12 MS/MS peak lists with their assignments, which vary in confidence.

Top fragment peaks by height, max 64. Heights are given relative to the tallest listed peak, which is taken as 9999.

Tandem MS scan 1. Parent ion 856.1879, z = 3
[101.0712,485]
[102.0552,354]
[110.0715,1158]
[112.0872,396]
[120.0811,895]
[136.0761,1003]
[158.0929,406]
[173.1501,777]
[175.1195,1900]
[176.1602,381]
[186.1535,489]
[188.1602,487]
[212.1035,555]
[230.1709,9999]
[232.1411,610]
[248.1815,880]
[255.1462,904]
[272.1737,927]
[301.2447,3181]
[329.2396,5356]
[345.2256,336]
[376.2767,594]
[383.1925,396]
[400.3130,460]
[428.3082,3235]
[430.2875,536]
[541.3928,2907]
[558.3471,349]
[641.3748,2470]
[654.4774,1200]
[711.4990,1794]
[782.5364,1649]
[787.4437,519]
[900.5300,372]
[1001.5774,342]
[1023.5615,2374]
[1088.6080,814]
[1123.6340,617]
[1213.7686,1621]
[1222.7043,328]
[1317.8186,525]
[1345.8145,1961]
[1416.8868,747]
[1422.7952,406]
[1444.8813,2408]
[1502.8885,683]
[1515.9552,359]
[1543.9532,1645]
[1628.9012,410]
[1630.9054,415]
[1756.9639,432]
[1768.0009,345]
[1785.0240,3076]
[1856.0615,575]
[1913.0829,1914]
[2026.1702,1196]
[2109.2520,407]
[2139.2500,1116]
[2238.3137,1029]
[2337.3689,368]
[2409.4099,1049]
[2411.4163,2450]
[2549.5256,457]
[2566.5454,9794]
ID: [+229.1629]-VVLLGAPNAGK[+229.1629]STLSNQLLGR
How sure: 0.99
Calculated mass: 2565.5372 Da
Cleavages seen: 15 of 20
Assigned peaks:
175.1195	y1
232.1411	y2
345.2256	y3
787.4437	y7
900.5300	y8
1001.5774	y9
1088.6080	y10
1502.8885	y12
1785.0240	y15
1856.0615	y16
1913.0829	y17
2026.1702	y18
2139.2500	y19
2238.3137	y20
329.2396	b1
428.3082	b2
541.3928	b3
654.4774	b4
711.4990	b5
782.5364	b6
2109.2520	b17
158.0929	y1-NH3
1768.0009	y15-NH3
301.2447	a1
400.3130	a2
2566.5454	prec
212.1035	int PN
101.0712	Q immonium
112.0872	R-NH3 immonium
230.1709	whole tag

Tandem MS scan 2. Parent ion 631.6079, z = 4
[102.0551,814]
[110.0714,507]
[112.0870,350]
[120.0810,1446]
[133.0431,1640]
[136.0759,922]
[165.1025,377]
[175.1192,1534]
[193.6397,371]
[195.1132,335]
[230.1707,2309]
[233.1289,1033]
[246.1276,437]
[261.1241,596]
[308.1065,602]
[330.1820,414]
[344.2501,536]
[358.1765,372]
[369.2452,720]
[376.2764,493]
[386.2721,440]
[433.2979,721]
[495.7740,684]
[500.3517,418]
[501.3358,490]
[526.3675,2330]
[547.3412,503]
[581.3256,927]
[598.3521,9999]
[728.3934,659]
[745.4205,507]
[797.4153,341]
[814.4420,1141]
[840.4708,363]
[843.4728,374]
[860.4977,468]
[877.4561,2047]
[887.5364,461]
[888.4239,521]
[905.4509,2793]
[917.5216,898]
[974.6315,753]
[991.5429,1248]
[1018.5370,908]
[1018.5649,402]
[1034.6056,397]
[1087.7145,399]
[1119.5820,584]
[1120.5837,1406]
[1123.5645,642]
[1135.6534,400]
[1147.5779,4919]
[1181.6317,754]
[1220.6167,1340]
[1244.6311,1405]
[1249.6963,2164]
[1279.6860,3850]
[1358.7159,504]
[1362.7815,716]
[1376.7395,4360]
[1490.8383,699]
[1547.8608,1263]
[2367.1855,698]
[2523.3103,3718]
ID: [+229.1629]-NK[+229.1629]GEFTNLQGVAASTNGK[+229.1629]
How sure: 0.90
Calculated mass: 2522.4061 Da
Cleavages seen: 10 of 17
Assigned peaks:
376.2764	y1
433.2979	y2
547.3412	y3
581.3256	y10++
745.4205	y13++
887.5364	b4
1034.6056	b5
1135.6534	b6
1249.6963	b7
1362.7815	b8
1490.8383	b9
1547.8608	b10
102.0551	E immonium
120.0810	F immonium
230.1707	whole tag

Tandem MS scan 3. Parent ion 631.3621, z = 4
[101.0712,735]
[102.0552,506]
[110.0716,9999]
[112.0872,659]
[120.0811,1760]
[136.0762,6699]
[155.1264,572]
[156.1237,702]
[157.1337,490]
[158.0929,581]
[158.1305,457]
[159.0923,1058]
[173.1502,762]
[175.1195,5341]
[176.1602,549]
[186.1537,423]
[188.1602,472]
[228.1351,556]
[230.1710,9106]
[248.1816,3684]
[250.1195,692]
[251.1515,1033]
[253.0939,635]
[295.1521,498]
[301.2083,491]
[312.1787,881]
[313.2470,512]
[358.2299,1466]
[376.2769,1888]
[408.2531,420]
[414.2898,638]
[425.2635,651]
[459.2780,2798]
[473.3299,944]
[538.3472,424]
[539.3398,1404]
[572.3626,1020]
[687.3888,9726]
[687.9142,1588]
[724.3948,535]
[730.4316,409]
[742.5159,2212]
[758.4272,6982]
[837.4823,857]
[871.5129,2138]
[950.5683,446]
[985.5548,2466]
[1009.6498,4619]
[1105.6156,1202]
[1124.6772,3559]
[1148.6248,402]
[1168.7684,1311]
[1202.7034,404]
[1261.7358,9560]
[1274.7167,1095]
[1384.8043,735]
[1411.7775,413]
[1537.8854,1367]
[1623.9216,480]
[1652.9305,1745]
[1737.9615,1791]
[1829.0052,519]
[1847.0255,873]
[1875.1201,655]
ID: [+229.1629]-QTLDALNYLHDNK[+229.1629]IIHR
How sure: 0.99
Calculated mass: 2521.4171 Da
Cleavages seen: 15 of 16
Assigned peaks:
175.1195	y1
312.1787	y2
425.2635	y3
538.3472	y4
1009.6498	y6
1124.6772	y7
1261.7358	y8
687.9142	y9++
1537.8854	y10
358.2299	b1
459.2780	b2
572.3626	b3
687.3888	b4
758.4272	b5
871.5129	b6
985.5548	b7
1148.6248	b8
158.0929	y1-NH3
295.1521	y2-NH3
730.4316	a5
228.1351	int LN
251.1515	int LH
253.0939	int HD
724.3948	int HDNK[+229.1629]
101.0712	Q immonium
110.0716	H immonium
112.0872	R-NH3 immonium
136.0762	Y immonium
230.1710	whole tag

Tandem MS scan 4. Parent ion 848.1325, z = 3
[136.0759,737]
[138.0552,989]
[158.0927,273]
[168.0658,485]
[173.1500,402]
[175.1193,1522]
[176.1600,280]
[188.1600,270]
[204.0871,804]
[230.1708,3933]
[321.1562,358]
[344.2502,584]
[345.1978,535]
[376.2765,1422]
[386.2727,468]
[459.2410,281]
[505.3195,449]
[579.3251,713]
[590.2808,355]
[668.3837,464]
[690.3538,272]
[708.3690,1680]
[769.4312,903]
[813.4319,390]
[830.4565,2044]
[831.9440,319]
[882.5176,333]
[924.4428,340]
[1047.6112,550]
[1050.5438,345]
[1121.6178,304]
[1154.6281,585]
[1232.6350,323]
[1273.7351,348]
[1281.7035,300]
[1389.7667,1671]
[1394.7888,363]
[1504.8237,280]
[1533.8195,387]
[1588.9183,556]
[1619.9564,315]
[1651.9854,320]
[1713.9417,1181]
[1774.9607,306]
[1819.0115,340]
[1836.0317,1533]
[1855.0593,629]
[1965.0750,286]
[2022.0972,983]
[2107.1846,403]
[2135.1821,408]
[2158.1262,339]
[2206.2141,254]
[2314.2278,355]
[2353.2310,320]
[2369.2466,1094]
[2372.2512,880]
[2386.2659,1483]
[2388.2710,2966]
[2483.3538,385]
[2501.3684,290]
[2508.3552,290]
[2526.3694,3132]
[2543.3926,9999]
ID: [+229.1629]-DNMVK[+229.1629]LNDGSQITYEK[+229.1629]
How sure: 0.90
Calculated mass: 2541.3717 Da
Cleavages seen: 10 of 15
Assigned peaks:
376.2765	y1
505.3195	y2
668.3837	y3
769.4312	y4
882.5176	y5
1154.6281	y8
345.1978	b1
459.2410	b2
590.2808	b3
1273.7351	b7
1836.0317	y12-H2O
136.0759	Y immonium
230.1708	whole tag

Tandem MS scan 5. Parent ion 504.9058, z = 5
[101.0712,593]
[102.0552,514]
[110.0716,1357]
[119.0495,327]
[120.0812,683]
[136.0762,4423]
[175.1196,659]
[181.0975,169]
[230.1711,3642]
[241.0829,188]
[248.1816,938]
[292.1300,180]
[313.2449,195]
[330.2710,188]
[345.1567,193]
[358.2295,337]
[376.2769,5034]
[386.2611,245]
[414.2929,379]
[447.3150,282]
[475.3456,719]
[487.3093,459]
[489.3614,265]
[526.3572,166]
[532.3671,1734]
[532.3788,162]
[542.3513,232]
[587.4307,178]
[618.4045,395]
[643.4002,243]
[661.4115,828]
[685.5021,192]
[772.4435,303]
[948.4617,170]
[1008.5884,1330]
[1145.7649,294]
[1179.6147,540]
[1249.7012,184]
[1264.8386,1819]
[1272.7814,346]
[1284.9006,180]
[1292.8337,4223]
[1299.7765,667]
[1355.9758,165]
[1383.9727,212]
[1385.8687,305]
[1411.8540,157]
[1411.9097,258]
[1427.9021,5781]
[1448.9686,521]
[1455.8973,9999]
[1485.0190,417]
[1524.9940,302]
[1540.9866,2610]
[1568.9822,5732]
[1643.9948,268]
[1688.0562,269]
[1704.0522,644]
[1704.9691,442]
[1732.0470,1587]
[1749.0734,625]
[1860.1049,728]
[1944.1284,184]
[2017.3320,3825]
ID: [+229.1629]-K[+229.1629]SGK[+229.1629]GFYIYQEGVK[+229.1629]
How sure: 0.99
Calculated mass: 2519.4923 Da
Cleavages seen: 10 of 13
Assigned peaks:
376.2769	y1
475.3456	y2
532.3671	y3
661.4115	y4
587.4307	b1
1145.7649	b5
1292.8337	b6
1455.8973	b7
1568.9822	b8
1732.0470	b9
1860.1049	b10
643.4002	y4-H2O
772.4435	y5-NH3
1264.8386	a6
1427.9021	a7
1540.9866	a8
1704.0522	a9
292.1300	int YQ
101.0712	Q immonium
102.0552	E immonium
120.0812	F immonium
136.0762	Y immonium
230.1711	whole tag

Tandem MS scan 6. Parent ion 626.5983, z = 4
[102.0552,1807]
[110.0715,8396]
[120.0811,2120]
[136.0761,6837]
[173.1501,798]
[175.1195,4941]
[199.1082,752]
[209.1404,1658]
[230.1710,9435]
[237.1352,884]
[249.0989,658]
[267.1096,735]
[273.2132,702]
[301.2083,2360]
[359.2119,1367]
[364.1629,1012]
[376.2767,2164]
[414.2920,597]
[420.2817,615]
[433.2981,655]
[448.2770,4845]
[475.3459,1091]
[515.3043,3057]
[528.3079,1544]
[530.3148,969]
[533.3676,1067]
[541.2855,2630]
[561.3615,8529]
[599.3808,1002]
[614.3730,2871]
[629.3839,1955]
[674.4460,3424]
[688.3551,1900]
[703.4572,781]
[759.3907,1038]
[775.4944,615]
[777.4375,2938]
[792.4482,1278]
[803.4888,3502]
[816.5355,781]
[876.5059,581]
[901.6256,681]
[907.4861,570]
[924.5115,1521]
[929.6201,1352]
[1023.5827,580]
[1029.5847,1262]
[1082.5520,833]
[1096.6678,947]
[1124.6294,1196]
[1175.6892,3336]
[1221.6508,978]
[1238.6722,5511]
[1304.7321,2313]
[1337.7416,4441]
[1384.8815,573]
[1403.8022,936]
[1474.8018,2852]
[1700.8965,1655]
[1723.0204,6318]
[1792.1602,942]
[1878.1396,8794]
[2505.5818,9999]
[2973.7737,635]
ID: [+229.1629]-AFLIEPEHVNTVGYGK[+229.1629]DR
How sure: 0.99
Calculated mass: 2502.3637 Da
Cleavages seen: 12 of 17
Assigned peaks:
175.1195	y1
924.5115	y6
1023.5827	y7
1124.6294	y8
1238.6722	y9
1337.7416	y10
1474.8018	y11
1700.8965	y13
301.2083	b1
448.2770	b2
561.3615	b3
674.4460	b4
803.4888	b5
1029.5847	b7
907.4861	y6-NH3
1221.6508	y9-NH3
273.2132	a1
420.2817	a2
533.3676	a3
775.4944	a5
209.1404	int HV-CO
237.1352	int HV
249.0989	int EH-H2O
267.1096	int EH
364.1629	int PEH
530.3148	int GK[+229.1629]D
102.0552	E immonium
110.0715	H immonium
120.0811	F immonium
136.0761	Y immonium
230.1710	whole tag

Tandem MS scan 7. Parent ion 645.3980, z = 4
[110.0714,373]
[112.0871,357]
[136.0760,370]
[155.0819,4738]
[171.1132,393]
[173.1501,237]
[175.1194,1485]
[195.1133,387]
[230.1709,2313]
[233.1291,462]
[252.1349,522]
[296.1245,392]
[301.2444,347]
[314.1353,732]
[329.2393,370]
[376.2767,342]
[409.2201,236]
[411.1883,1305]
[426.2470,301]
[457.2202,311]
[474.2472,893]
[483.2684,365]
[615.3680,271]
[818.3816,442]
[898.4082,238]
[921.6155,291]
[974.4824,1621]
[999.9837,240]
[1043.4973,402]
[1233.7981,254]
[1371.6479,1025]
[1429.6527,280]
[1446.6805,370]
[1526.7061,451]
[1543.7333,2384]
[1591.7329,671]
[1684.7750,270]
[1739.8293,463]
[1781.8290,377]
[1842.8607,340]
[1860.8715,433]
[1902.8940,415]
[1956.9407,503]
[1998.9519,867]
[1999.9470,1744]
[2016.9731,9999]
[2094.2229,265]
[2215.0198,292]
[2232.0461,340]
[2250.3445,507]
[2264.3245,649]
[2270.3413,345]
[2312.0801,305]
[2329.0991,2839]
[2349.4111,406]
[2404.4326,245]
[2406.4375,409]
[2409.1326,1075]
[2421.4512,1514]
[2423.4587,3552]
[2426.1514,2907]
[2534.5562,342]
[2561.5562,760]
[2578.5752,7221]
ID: [+229.1629]-VSAQANTSK[+229.1629]AQLSTK[+229.1629]K[+229.1629]
How sure: 0.90
Calculated mass: 2577.5625 Da
Cleavages seen: 5 of 15
Assigned peaks:
376.2767	y1
921.6155	y4
1233.7981	y7
2250.3445	y15
329.2393	b1
615.3680	b4
301.2444	a1
2578.5752	prec
230.1709	whole tag

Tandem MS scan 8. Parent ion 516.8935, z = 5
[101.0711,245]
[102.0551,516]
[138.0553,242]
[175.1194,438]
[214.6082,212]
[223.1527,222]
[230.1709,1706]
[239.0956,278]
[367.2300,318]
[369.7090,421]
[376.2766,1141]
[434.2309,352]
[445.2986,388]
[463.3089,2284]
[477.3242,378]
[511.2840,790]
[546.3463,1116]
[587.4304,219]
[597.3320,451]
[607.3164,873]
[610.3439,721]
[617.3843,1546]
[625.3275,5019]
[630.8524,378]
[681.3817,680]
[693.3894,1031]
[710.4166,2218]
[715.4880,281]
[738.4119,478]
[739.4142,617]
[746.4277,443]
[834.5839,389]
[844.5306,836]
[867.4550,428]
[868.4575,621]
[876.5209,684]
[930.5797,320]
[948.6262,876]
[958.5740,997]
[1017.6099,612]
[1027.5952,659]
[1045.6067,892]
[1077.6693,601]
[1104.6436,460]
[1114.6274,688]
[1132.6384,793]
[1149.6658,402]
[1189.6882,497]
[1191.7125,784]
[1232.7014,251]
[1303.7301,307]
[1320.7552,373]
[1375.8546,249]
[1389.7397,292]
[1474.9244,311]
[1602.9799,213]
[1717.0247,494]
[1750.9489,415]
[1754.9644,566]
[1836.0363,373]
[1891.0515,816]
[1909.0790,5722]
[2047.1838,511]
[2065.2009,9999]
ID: [+229.1629]-K[+229.1629]QENSSQENENK[+229.1629]TK[+229.1629]
How sure: 0.99
Calculated mass: 2579.4326 Da
Cleavages seen: 13 of 13
Assigned peaks:
376.2766	y1
477.3242	y2
834.5839	y3
948.6262	y4
1077.6693	y5
1191.7125	y6
1320.7552	y7
587.4304	b1
715.4880	b2
844.5306	b3
958.5740	b4
1045.6067	b5
1132.6384	b6
630.8524	b7++
1389.7397	b8
1303.7301	y7-NH3
1027.5952	b5-H2O
1114.6274	b6-H2O
930.5797	a4
1017.6099	a5
1104.6436	a6
101.0711	Q immonium
102.0551	E immonium
230.1709	whole tag

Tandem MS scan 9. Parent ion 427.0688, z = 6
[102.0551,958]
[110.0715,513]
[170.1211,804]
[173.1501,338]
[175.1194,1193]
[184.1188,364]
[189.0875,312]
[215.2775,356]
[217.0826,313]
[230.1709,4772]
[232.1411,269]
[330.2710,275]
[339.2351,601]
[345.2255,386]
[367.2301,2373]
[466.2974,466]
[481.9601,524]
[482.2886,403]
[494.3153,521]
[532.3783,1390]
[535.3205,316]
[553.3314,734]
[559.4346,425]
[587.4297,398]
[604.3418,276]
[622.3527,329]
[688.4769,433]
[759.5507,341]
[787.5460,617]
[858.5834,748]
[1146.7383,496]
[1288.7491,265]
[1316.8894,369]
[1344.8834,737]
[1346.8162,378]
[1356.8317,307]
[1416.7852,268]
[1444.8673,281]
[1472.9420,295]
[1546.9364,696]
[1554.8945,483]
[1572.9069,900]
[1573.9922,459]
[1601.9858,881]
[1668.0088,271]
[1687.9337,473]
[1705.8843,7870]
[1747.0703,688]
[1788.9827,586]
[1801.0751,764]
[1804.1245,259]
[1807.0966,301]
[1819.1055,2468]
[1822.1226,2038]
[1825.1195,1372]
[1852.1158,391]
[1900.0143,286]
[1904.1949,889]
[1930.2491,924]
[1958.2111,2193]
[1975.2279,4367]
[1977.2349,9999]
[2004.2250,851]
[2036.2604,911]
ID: [+229.1629]-HVSSETDESC[+57.0215]K[+229.1629]K[+229.1629]HLGR
How sure: 0.99
Calculated mass: 2556.3687 Da
Cleavages seen: 12 of 15
Assigned peaks:
175.1194	y1
232.1411	y2
345.2255	y3
482.2886	y4
1356.8317	y7
481.9601	y8+++
1572.9069	y9
1687.9337	y10
1788.9827	y11
367.2301	b1
184.1188	b1++
466.2974	b2
553.3314	b3
1554.8945	y9-H2O
1900.0143	y12-H2O
535.3205	b3-H2O
622.3527	b4-H2O
339.2351	a1
102.0551	E immonium
110.0715	H immonium
230.1709	whole tag

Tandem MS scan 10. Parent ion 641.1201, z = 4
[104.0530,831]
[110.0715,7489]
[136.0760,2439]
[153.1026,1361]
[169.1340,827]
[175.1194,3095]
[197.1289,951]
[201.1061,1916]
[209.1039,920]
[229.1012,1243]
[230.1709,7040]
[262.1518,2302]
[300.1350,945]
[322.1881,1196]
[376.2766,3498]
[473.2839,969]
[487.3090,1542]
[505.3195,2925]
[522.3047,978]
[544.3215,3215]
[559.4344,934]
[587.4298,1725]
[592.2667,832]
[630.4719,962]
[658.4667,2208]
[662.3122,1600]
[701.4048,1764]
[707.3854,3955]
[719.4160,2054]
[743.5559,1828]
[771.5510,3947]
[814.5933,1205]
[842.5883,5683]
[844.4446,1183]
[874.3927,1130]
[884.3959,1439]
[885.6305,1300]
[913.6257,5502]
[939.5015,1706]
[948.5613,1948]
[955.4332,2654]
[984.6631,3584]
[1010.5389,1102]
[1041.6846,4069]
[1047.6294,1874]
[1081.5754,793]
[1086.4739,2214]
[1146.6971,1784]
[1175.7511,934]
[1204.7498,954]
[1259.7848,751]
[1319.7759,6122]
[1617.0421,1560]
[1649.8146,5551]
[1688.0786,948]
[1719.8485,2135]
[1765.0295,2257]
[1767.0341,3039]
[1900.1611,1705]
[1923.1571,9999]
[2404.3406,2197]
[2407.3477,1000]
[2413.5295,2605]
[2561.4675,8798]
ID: [+229.1629]-K[+229.1629]MTEVVLK[+229.1629]APDSSPESR
How sure: 0.90
Calculated mass: 2560.4503 Da
Cleavages seen: 10 of 16
Assigned peaks:
175.1194	y1
262.1518	y2
662.3122	y6
874.3927	y8
587.4298	b1
948.5613	b4
1047.6294	b5
1146.6971	b6
1259.7848	b7
1617.0421	b8
1688.0786	b9
1900.1611	b11
559.4344	a1
2561.4675	prec
104.0530	M immonium
230.1709	whole tag

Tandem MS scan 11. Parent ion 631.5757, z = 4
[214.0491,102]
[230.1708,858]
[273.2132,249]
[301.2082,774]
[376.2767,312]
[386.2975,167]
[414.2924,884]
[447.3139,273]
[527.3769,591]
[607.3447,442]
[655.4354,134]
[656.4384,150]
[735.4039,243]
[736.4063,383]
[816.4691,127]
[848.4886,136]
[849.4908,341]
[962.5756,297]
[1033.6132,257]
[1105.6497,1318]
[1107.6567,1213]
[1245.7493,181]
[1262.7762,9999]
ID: [+229.1629]-HVFGQAVK[+229.1629]NDQC[+57.0215]YDDIR
How sure: 0.60
Assigned peaks:
230.1708	whole tag

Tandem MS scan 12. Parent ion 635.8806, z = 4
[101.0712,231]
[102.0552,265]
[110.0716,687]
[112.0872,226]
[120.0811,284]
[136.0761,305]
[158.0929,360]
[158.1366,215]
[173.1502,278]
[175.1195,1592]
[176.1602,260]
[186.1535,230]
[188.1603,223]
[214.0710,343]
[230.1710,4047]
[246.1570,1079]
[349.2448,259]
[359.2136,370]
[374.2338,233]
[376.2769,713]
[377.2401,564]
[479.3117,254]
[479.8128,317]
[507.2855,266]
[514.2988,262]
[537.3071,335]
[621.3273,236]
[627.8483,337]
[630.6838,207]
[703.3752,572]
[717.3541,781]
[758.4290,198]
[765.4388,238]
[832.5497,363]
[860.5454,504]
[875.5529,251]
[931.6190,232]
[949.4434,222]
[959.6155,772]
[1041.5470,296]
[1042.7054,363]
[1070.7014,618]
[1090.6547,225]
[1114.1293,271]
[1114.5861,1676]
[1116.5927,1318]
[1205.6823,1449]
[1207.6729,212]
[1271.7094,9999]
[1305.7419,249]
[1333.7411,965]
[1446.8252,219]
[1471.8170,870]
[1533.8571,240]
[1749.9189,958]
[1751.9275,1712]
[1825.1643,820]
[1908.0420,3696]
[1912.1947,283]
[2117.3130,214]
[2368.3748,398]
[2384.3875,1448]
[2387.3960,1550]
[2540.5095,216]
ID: [+229.1629]-ELQK[+229.1629]LPALK[+229.1629]DSPTQER
How sure: 0.90
Calculated mass: 2539.4942 Da
Cleavages seen: 5 of 15
Assigned peaks:
175.1195	y1
717.3541	y6
359.2136	b1
479.3117	b4++
1070.7014	b5
158.0929	y1-NH3
1042.7054	a5
2540.5095	prec
101.0712	Q immonium
102.0552	E immonium
112.0872	R-NH3 immonium
230.1710	whole tag

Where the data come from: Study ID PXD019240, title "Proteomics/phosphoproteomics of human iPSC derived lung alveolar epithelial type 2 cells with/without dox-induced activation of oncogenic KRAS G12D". The sample under study is from Homo sapiens. Tryptic digestion, TMT 10-plex labelling of eight samples, pooling, basic reversed-phase HPLC into 12 fractions; each fraction analysed directly for proteome and after phosphopeptide enrichment; HCD on Q Exactive HF-X; MaxQuant/Andromeda peak lists. The proteins had been digested by trypsin. Spectra were acquired on Q Exactive HF-X. Peaks come from MaxQuant's processed lists, in which most multiply charged fragments are given as 1+.